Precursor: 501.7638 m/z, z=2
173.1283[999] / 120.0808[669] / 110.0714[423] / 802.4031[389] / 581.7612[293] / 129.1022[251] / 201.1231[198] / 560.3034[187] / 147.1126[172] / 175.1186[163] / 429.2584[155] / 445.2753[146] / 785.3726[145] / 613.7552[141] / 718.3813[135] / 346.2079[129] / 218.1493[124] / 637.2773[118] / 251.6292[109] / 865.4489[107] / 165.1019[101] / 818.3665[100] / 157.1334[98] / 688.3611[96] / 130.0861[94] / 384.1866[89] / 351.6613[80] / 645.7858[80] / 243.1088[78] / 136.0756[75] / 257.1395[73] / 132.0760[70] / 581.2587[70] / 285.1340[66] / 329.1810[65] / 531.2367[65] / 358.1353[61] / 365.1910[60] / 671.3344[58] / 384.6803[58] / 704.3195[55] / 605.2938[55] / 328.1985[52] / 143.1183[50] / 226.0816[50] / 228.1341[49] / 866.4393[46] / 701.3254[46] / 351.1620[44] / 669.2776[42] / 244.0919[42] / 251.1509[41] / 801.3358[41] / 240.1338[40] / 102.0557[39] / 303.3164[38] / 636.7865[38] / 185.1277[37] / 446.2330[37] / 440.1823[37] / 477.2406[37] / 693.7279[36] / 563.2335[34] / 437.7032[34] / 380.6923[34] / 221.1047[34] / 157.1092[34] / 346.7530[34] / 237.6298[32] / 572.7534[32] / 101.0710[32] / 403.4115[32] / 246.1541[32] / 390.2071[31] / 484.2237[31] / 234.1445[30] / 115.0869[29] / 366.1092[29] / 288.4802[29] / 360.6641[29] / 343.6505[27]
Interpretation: SLNQDVQAK
Est. probability: 0.99
PTMs: none; Formula: C41H71N13O16; Calculated monoisotopic mass: 1001.5142 Da; Mass error: -1.1 ppm; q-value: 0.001; Precursor neutral mass: 1001.513 Da; Termini: one end was not made by the enzyme
Interpreted peaks:
| m/z | ion |
|---|---|
| 147.1126 | y1 |
| 218.1493 | y2 |
| 346.2079 | y3 |
| 445.2753 | y4 |
| 560.3034 | y5 |
| 688.3611 | y6 |
| 802.4031 | y7 |
| 201.1231 | b2 |
| 785.3726 | b7 |
| 129.1022 | y1-H2O |
| 130.0861 | y1-NH3 |
| 328.1985 | y3-H2O |
| 329.1810 | y3-NH3 |
| 671.3344 | y6-NH3 |
| 173.1283 | a2 |
| 358.1353 | int NQD |
| 101.0710 | Q immonium |

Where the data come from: The proteins were cleaved with trypsin. MS/MS fragmentation: HCD.